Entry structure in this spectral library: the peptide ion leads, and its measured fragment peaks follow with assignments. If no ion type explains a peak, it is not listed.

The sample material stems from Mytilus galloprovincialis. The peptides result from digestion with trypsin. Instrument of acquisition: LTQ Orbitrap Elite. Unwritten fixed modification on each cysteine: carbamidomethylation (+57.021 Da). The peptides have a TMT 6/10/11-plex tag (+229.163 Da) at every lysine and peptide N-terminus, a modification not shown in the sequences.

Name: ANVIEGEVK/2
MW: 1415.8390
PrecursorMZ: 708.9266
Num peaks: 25
230.170 999 intact tag
273.212 200 a_1
301.207 227 b_1
376.276 248 y_1
387.256 86 a_2
415.250 437 b_2
475.343 145 y_2
486.322 316 a_3
514.318 358 b_3
599.408 36 a_4
604.384 41 y_3
627.402 166 b_4
661.407 179 y_4
728.451 31 a_5
756.444 162 b_5
772.436 29 y_5-H2O
790.450 157 y_5
813.467 75 b_6
903.534 113 y_6
914.514 98 a_7
942.509 157 b_7
1002.594 44 y_7
1041.570 27 b_8
1116.650 36 y_8
1416.844 185 prec
Confidence in the match: firm, 99%

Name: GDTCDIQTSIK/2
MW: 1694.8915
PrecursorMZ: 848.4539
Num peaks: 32
230.170 569 intact tag
259.197 31 a_1
287.192 74 b_1
376.275 299 y_1
377.113 40 int. DTC
402.219 277 b_2
475.271 64 a_3
489.360 99 y_2
492.139 30 int. DTCD
503.266 76 b_3
576.392 128 y_3
635.301 85 a_4
663.296 68 b_4
677.440 132 y_4
760.315 23 b_5-H2O
778.324 999 b_5
788.472 48 y_5-NH3
805.498 89 y_5
863.413 56 a_6
891.407 171 b_6
918.583 68 y_6
991.470 82 a_7
1019.466 184 b_7
1033.607 19 y_7
1092.520 37 a_8
1102.499 50 b_8-H2O
1120.514 71 b_8
1179.551 38 a_9
1189.530 64 b_9-H2O
1207.543 59 b_9
1294.685 41 y_9
1695.894 105 prec
Confidence in the match: firm, 99%

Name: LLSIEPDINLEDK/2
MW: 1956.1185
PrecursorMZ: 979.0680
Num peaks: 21
230.170 999 intact tag
315.259 271 a_1
326.171 41 int. PDI
343.255 435 b_1
376.276 336 y_1
440.215 37 int. PDIN
456.336 186 b_2
491.302 113 y_2
525.358 68 b_3-H2O
543.371 361 b_3
620.344 51 y_3
628.457 78 a_4
638.443 66 b_4-H2O
656.452 76 b_4
733.429 51 y_4
757.497 78 a_5
785.497 200 b_5
847.466 42 y_5
960.553 100 y_6
997.568 81 b_7
1172.623 173 y_8
Confidence in the match: firm, 99%

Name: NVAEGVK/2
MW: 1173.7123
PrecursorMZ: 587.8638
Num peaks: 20
230.170 999 intact tag
316.219 140 a_1
344.213 482 b_1
358.266 32 y_1-H2O
376.276 382 y_1
415.286 198 a_2
443.281 204 b_2
475.344 52 y_2
486.324 42 a_3
514.319 206 b_3
532.365 236 y_3
615.367 68 a_4
643.361 158 b_4
661.408 100 y_4
700.383 173 b_5
732.446 222 y_5
771.456 78 a_6
799.451 57 b_6
831.516 69 y_6
1174.719 335 prec
Confidence in the match: firm, 99%

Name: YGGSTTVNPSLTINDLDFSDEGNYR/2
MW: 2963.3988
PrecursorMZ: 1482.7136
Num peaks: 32
112.087 73 imm(R-NH3)
136.076 122 imm(Y)
175.120 192 y_1
229.118 75 int. DL
230.171 788 intact tag
235.109 80 int. FS
321.158 194 y_2-NH3
338.183 122 y_2
343.163 80 int. IND
365.240 265 a_1
393.234 166 b_1
399.226 80 int. PSLT
435.200 97 y_3-NH3
450.256 89 b_2
507.278 233 b_3
509.249 440 y_4
566.314 179 a_4
594.310 307 b_4
621.266 68 y_5-NH3
638.291 897 y_5
667.363 211 a_5
695.359 338 b_5
736.300 81 y_6-NH3
768.412 334 a_6
778.396 147 b_6-H2O
796.407 748 b_6
867.477 142 a_7
895.481 282 b_7
987.422 999 y_8
1009.515 466 b_8
1215.536 322 y_10
1313.526 97 y_11-NH3
Confidence in the match: firm, 99%